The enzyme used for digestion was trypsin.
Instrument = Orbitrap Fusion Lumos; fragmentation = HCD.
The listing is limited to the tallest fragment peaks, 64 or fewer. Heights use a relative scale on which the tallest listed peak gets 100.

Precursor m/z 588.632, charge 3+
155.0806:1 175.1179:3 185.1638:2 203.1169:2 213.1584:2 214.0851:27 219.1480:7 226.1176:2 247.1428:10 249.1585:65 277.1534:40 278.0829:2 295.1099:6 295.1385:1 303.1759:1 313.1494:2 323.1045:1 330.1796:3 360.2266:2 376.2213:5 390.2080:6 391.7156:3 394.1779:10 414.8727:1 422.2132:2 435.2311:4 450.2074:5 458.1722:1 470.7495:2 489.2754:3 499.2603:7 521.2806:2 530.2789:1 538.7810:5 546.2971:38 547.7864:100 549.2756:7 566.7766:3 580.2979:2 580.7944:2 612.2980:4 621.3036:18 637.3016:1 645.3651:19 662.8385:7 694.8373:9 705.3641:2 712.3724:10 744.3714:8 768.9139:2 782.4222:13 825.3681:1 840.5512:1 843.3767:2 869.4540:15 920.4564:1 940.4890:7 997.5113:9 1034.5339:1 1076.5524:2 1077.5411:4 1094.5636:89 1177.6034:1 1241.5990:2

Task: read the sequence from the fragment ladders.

The precursor at m/z 588.632 with charge 3+ has a neutral mass of 1762.874 Da.

From a start of water plus a proton (19.018), the y ions read from the C-terminal end:
y1 175.1179: +156.1001 = R
y2 303.1759: +128.0580 = Q
y3 390.2080: +87.0321 = S
y4 489.2754: +99.0674 = V
y5 546.2971: +57.0217 = G
y6 645.3651: +99.0680 = V
y7 782.4222: +137.0571 = H
y8 869.4540: +87.0318 = S
y9 940.4890: +71.0350 = A
y10 997.5113: +57.0223 = G
y11 1094.5636: +97.0523 = P
y12 1241.5990: +147.0354 = M(+15.99)
MH+ exceeds the last y ion by 522.28, corresponding to unidentified residues

The b series goes from the N-terminus, and its starting value is a proton (1.007):
b2 277.1534: +276.1461 = a gap, perhaps L/I + Y
b3 376.2213: +99.0679 = V

b 376.2213 plus y 1241.5990 differs from the neutral mass plus two protons by 147.07 = F

Putting the steps together: [276.1461 Da]VFM[Oxidation]PGASHVGVSQR. This is not a full sequence.

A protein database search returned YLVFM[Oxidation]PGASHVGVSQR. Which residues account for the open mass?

YL accounts for the 276.1461 gap (calc. 276.147).
Whole peptide: calculated 1762.882 Da, measured 1762.874.

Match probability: 99%
Peak identities:
- y11^2, 547.7864
- y11, 1094.5636
- a2, 249.1585
- b2, 277.1534
- y5, 546.2971
- y6, 645.3651
- y12^2, 621.3036
- y8, 869.4540
- y7, 782.4222
- y14-CH4SO^2, 712.3724
- VFM[Oxidation] internal, 394.1779
- VF internal, 247.1428
- y10, 997.5113
- y13^2, 694.8373
- y14^2, 744.3714
- y10^2, 499.2603
- PGASHV internal, 549.2756
- y13-CH4SO^2, 662.8385
- VF-CO internal, 219.1480
- y9, 940.4890
- y3, 390.2080
- FM[Oxidation] internal, 295.1099
- PGASH internal, 450.2074
- b3, 376.2213
- y11-H2O^2, 538.7810
- y8^2, 435.2311
- y12-H2O^2, 612.2980
- y11-NH3, 1077.5411
- y7^2, 391.7156
- y1, 175.1179
- y4, 489.2754
- LV-CO internal, 185.1638
- PGA internal, 226.1176
- LVF internal, 360.2266
- y11-H2O, 1076.5524
- y9^2, 470.7495
- y12, 1241.5990
- LV internal, 213.1584
- PGAS internal, 313.1494
- PG internal, 155.0806
- y12-CH4SO, 1177.6034
- y2, 303.1759